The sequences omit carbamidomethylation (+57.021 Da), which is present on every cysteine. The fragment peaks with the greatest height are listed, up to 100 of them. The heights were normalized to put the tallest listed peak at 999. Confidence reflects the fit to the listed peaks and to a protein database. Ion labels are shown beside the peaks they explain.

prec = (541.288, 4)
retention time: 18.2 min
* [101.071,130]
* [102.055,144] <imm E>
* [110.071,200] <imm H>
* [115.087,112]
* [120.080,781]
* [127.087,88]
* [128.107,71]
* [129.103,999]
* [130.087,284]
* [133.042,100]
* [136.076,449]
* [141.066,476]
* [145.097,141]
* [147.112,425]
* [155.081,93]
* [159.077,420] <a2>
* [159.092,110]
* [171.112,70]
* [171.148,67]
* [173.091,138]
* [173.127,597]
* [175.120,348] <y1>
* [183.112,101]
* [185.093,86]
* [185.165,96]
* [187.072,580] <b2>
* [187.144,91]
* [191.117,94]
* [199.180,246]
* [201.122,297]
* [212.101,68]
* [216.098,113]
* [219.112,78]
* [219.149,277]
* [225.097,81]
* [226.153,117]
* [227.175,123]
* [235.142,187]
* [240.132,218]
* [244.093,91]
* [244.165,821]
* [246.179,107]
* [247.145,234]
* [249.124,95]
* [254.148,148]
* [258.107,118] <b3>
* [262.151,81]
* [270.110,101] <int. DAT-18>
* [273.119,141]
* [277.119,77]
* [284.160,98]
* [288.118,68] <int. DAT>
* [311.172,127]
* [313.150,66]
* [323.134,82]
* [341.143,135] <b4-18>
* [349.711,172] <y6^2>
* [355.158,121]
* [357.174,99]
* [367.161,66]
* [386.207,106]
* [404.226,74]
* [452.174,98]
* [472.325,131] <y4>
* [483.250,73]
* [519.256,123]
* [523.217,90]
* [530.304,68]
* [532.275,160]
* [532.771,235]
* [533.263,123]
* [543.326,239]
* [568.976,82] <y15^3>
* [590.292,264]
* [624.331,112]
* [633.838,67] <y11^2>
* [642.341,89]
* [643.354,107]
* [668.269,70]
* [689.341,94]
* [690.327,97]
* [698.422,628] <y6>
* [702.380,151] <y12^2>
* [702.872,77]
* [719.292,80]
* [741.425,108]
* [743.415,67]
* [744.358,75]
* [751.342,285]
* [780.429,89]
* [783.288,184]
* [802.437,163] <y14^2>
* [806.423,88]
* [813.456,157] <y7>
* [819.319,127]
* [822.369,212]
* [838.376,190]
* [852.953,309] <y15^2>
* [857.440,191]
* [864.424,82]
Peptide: ADATVTTVHSHTKDPEAIIR
Estimated probability: 0.99
PTMs: none; Chemical formula: C92H152N28O32; Theoretical neutral mass: 2161.1127 Da; Explained intensity: 22%; Measured neutral mass: 2161.123 Da

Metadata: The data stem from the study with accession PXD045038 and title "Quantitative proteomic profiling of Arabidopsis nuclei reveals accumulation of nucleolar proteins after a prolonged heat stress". The sample was taken from Arabidopsis thaliana. Sample details: strain: Col-0; material: seedling nuclei; time: 15-day-old seedlings; medium: MS medium with 1% sucrose; extract: nuclear protein extract. The peptides result from digestion with trypsin. Data acquired on Q Exactive Plus.